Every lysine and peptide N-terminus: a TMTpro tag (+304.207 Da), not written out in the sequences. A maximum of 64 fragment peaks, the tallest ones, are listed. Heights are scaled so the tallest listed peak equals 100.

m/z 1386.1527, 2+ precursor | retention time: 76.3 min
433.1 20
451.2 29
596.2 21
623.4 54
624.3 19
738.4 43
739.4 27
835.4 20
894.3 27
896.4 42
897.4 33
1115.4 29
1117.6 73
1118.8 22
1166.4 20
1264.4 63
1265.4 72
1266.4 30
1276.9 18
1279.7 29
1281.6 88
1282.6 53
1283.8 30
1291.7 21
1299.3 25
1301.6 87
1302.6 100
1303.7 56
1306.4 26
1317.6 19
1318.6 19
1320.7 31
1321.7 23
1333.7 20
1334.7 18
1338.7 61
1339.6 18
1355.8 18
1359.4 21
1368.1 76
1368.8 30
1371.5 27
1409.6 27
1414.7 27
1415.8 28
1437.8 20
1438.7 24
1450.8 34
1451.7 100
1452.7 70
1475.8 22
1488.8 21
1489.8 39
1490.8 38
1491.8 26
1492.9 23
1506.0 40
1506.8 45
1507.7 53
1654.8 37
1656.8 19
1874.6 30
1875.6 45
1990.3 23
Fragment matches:
y1 +K	451.2
y3 +AT	623.4
y4 +D	738.4
y7 +TYD	1117.6
y8 +W	1303.7
y10 +GE	1489.8
b2 +QY	596.2
b5 +AND	896.4
b12	1654.8
y5-18	835.4
y9-18	1414.7
y9-17	1415.8
y3 13C	624.3
y4 13C	739.4
y10 13C	1490.8
Best candidate: QYANDN[+0.9840]GVDGEWTYDDATK (favoured); or QYAN[+0.9840]DNGVDGEWTYDDATK (outside chance); or QYANDNGVDGEWTYDDATK with an M+1 precursor (outside chance)
Protein match: Immunoglobulin G-binding protein G (spg, P06654)
Organism: Streptococcus sp.
Neutral mass: 2770.291 Da

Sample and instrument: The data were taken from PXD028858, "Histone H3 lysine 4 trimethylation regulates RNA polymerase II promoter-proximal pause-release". Source species: Mus musculus. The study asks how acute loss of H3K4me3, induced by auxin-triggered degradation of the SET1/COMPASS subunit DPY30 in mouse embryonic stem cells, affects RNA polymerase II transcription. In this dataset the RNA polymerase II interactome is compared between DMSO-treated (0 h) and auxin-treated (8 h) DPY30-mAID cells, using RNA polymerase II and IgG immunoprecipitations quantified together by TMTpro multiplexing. The sample: strain: E14 embryonic stem cells, DPY30-mAID; material: cells; extract: immunoprecipitate; mixed conditions: vehicle (DMSO) 0 h and auxin 8 h; anti-RNA polymerase II and IgG control pull-downs. Digested with trypsin. Instrument: Orbitrap Fusion Lumos; fragmentation: CID. The fragment scans are low resolution (about ±0.5 m/z).